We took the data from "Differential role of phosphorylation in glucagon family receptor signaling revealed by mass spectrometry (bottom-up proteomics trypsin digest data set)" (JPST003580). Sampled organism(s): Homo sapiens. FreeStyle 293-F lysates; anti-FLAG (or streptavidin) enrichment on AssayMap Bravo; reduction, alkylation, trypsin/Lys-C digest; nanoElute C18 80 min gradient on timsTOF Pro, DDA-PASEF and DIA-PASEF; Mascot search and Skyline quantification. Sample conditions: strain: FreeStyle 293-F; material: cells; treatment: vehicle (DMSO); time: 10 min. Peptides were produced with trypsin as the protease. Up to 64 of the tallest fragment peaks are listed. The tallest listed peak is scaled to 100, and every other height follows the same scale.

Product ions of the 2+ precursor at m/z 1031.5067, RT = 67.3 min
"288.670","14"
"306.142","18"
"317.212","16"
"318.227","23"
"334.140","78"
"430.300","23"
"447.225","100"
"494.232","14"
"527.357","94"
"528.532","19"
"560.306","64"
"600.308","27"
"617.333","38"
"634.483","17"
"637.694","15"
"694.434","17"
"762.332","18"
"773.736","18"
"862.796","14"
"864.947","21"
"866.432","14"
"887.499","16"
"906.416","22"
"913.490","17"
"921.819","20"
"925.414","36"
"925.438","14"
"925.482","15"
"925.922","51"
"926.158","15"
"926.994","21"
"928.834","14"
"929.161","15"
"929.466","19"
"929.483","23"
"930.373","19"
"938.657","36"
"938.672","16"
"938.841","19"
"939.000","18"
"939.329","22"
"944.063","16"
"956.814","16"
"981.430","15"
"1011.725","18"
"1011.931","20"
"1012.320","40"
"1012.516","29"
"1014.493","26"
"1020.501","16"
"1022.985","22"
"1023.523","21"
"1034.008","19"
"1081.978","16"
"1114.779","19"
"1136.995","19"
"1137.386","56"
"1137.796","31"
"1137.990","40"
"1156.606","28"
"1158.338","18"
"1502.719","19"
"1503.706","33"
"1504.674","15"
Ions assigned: 430.300 is y4, 527.357 is y5, 929.483 is y9, 1156.606 is y11, 1502.719 is y14, 864.947 is y16 2+, 929.466 is y17 2+, 334.140 is b2, 447.225 is b3, 560.306 is b4, 617.333 is b5, 906.416 is b7, 306.142 is a2, 1022.985 is parent-NH3 2+
Peptide: (+57.02)-FELLGC(+57.02)ELNGC(+57.02)ANPLGLK
Est. probability: 40%